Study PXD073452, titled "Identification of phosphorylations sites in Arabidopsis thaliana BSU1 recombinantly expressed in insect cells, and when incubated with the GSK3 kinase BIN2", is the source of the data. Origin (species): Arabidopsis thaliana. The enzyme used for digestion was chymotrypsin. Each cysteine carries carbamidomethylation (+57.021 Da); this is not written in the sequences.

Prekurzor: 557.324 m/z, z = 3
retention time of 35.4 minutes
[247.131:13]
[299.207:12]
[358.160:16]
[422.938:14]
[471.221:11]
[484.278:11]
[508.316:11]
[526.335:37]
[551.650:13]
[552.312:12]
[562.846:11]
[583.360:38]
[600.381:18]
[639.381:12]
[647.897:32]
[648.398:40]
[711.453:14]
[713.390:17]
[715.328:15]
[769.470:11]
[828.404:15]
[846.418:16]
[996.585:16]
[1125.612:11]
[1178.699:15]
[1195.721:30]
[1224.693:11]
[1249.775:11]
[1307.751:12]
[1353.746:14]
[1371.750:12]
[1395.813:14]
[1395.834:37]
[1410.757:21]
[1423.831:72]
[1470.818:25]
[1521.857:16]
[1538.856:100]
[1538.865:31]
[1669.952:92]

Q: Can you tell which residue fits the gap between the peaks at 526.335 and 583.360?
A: Spacing 57.025 -> glycine (G), residue mass 57.021.

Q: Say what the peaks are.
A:
mz,ion
247.131,y2 +DL
846.418,y8
1371.750,y14
1470.818,y15 +V
299.207,b3 +KAV
526.335,b6 +GGL
583.360,b7 +G
711.453,b8 +K
562.846,b12²⁺
1195.721,b13 +A
647.897,b14²⁺ +V
1423.831,b15 +E
1538.856,b16 +D
358.160,y3-H2O
828.404,y8-H2O
1353.746,y14-H2O
1178.699,b13-NH3
639.381,b14-NH3²⁺
1395.834,a15
551.650,parent-NH3³⁺
1669.952,parent
648.398,b14²⁺ 13C

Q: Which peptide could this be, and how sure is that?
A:
#1 KAVGGLGKLGKDAVEDL 0.99

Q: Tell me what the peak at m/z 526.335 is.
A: The identity of the m/z 526.335 peak is b6: the first 6 residues (KAVGGL), charge 1+.